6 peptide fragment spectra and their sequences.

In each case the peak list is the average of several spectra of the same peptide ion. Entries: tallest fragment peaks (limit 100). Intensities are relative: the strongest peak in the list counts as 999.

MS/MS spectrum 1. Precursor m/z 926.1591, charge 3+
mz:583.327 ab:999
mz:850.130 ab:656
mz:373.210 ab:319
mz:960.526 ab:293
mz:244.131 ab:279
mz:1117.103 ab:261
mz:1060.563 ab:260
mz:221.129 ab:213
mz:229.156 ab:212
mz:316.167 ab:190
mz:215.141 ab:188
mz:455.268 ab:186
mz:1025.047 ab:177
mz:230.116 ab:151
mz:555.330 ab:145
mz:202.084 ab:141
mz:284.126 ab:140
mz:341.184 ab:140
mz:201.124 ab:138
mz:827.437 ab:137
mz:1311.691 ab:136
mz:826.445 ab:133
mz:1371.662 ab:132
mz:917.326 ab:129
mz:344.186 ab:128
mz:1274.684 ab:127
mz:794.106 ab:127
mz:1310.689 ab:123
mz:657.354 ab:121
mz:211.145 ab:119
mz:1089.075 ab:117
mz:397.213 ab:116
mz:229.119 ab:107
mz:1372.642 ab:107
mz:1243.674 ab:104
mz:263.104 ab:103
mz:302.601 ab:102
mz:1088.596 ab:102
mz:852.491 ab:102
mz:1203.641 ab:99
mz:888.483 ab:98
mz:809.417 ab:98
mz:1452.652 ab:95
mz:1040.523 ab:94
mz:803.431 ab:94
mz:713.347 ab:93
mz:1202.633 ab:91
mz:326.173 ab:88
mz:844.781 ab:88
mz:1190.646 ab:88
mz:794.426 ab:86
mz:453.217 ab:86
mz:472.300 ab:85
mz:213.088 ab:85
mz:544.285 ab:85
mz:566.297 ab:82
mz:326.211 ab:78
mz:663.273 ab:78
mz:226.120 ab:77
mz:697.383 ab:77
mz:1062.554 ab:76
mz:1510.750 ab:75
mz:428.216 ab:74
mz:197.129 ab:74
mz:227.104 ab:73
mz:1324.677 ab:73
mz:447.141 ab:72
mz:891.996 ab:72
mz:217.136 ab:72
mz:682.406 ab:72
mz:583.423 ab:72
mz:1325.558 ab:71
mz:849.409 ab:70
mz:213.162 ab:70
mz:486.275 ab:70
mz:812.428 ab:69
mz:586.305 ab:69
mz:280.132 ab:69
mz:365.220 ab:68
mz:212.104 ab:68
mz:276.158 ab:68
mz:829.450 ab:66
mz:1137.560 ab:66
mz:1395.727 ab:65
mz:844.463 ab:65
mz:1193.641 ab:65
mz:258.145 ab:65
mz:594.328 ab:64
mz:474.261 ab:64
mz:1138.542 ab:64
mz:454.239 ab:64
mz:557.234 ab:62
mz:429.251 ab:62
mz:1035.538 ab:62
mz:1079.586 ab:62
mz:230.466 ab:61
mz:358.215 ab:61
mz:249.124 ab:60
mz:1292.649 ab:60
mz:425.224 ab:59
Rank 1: LDPAFLAEHVQQALASDRLGVATPEK
Estimated confidence: 90%
Competing matches: none close
Labelled peaks: 201.124 a2; 229.119 b2; 258.145 y2-18; 276.158 y2; 284.126 DPA internal; 316.167 PAF internal; 326.173 b3; 373.210 y3; 397.213 b4; 429.251 PAFL internal; 474.261 y4; 544.285 b5; 657.354 b6; 794.426 b15-17^2; 850.130 y24^3; 888.483 y25^3; 891.996 y17^2; 960.526 y18^2; 1025.047 y19^2; 1060.563 y20^2; 1117.103 y21^2; 1190.646 y22^2; 1193.641 b23-18^2; 1202.633 b23^2; 1203.641 b11-18; 1243.674 y12; 1274.684 y24^2

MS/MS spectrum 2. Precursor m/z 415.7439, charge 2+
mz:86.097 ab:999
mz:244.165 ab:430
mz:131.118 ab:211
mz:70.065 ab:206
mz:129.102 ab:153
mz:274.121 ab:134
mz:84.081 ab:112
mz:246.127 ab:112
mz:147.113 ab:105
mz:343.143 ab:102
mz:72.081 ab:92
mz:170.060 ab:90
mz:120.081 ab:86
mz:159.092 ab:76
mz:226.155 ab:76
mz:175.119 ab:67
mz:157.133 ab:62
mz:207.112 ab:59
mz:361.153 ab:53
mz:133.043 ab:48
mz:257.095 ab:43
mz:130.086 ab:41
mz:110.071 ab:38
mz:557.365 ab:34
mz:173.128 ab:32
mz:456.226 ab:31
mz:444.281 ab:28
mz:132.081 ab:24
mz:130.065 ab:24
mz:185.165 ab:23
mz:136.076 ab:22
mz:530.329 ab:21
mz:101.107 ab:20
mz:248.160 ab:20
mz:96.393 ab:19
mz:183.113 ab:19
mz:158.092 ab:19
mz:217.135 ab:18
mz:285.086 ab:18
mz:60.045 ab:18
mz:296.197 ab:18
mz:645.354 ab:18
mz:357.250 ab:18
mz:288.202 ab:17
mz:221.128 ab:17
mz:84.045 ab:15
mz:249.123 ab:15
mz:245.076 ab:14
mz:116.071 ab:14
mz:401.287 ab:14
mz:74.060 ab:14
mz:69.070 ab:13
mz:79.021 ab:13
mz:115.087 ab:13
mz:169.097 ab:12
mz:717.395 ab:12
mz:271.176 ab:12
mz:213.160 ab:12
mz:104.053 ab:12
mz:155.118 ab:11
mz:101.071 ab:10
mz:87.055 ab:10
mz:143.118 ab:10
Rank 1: LC[Carbamidomethyl]ISIPK
Estimated confidence: 99%
Competing matches: none close
Labelled peaks: 60.045 imm. S; 70.065 imm. P; 84.081 imm. K-17; 86.097 imm. L/I; 101.107 imm. K; 129.102 y1-18; 130.086 y1-17; 133.043 imm. C(cam); 147.113 y1; 226.155 y2-18; 244.165 y2; 246.127 a2; 274.121 b2; 343.143 C[Carbamidomethyl]IS-18 internal; 357.250 y3; 361.153 C[Carbamidomethyl]IS internal; 444.281 y4; 456.226 b4-18; 557.365 y5; 717.395 y6

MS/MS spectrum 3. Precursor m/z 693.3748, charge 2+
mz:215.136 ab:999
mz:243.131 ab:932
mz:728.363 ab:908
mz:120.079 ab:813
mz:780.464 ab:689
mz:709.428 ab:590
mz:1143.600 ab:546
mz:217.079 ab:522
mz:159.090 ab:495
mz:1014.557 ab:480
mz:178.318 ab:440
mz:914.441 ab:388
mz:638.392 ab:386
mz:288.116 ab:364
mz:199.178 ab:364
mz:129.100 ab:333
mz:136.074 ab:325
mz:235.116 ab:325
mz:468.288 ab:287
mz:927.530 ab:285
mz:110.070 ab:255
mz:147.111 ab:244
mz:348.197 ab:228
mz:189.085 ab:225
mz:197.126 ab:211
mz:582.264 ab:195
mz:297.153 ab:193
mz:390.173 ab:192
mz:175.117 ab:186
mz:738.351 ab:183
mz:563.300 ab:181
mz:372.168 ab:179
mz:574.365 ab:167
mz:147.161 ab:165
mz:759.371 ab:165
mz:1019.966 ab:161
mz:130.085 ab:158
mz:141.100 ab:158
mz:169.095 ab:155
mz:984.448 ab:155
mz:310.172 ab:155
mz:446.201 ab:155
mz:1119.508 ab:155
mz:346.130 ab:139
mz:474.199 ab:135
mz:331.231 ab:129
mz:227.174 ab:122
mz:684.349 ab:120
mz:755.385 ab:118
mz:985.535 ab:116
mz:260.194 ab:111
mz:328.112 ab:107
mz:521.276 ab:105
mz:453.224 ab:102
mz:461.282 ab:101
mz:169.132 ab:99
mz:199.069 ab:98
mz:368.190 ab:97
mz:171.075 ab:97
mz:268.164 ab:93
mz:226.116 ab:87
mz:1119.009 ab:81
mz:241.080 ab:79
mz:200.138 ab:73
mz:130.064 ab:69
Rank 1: LEESFAAGLHALK
Estimated confidence: 99%
Competing matches: none close
Labelled peaks: 110.070 imm. H; 120.079 imm. F; 129.100 y1-18; 130.085 y1-17; 147.111 y1; 189.085 ES-28 internal; 199.069 ES-18 internal; 215.136 a2; 217.079 ES internal; 243.131 b2; 260.194 y2; 331.231 y3; 372.168 b3; 468.288 y4; 563.300 y11-18^2; 638.392 y6; 709.428 y7; 780.464 y8; 927.530 y9; 1014.557 y10; 1143.600 y11

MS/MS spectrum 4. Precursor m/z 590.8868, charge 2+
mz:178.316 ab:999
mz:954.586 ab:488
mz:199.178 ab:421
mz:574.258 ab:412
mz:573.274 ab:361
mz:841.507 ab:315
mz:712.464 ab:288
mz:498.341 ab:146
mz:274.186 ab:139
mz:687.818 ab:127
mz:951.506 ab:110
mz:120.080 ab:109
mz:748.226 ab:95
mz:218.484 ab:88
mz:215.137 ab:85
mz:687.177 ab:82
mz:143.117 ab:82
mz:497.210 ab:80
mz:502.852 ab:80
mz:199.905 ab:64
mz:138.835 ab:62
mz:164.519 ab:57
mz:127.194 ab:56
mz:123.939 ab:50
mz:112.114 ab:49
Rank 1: LIIETLPLLR
Estimated confidence: 90%
Competing matches: none close
Labelled peaks: 199.178 a2; 498.341 y4; 712.464 y6; 841.507 y7; 954.586 y8

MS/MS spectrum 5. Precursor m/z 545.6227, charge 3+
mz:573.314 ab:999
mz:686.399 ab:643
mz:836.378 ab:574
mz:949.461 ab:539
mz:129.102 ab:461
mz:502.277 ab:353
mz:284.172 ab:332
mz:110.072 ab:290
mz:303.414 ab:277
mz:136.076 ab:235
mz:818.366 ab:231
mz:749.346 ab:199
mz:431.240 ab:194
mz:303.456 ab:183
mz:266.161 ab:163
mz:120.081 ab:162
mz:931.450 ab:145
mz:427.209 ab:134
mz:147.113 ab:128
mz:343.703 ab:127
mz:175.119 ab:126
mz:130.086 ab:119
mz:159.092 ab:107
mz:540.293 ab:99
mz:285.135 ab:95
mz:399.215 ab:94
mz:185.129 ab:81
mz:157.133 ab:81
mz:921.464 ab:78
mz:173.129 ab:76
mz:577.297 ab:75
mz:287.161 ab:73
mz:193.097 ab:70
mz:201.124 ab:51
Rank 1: KLGYDGDSLLAAFHK
Estimated confidence: 99%
Competing matches: none close
Labelled peaks: 110.072 imm. H; 120.081 imm. F; 129.102 y1-18; 130.086 y1-17; 136.076 imm. Y; 147.113 y1; 157.133 LA-28 internal; 173.129 SL-28 internal; 185.129 LA internal; 201.124 SL internal; 266.161 y2-18; 284.172 y2; 285.135 FH internal; 287.161 y5^2; 343.703 y6^2; 427.209 AAFH internal; 431.240 y3; 502.277 y4; 573.314 y5; 577.297 b5; 686.399 y6; 749.346 b7; 818.366 b8-18; 836.378 b8; 921.464 a9; 931.450 b9-18; 949.461 b9

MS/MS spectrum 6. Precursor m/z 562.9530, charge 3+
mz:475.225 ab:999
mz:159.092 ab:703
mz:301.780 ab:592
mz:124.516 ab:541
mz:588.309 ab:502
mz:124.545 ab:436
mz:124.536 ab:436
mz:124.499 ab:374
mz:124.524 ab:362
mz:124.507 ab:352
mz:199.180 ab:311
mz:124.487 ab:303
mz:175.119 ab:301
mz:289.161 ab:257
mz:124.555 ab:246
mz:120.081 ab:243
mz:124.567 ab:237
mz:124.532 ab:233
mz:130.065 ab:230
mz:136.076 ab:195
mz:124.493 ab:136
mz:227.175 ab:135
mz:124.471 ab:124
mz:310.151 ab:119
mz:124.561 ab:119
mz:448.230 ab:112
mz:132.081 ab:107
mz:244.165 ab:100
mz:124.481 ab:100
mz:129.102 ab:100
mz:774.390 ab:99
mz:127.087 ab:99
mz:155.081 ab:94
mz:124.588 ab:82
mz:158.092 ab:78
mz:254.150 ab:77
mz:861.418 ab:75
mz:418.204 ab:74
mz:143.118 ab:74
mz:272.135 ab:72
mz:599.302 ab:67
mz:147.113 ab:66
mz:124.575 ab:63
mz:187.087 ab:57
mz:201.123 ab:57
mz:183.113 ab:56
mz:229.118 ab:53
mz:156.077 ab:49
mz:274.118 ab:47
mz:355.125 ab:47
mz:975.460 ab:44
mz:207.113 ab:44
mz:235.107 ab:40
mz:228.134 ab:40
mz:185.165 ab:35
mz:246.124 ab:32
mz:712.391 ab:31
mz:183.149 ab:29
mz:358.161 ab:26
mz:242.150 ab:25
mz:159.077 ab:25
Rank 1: LLEDAGLNSWLGEGGR
Estimated confidence: 99%
Competing matches: none close
Labelled peaks: 158.092 y1-17; 159.092 imm. W; 175.119 y1; 199.180 a2; 227.175 b2; 242.150 AGL internal; 272.135 y3-17; 289.161 y3; 358.161 LED internal; 418.204 y4; 475.225 y5; 588.309 y6; 599.302 b6; 712.391 b7; 774.390 y7; 861.418 y8; 975.460 y9

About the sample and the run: Species: Escherichia coli. Fragmented by HCD.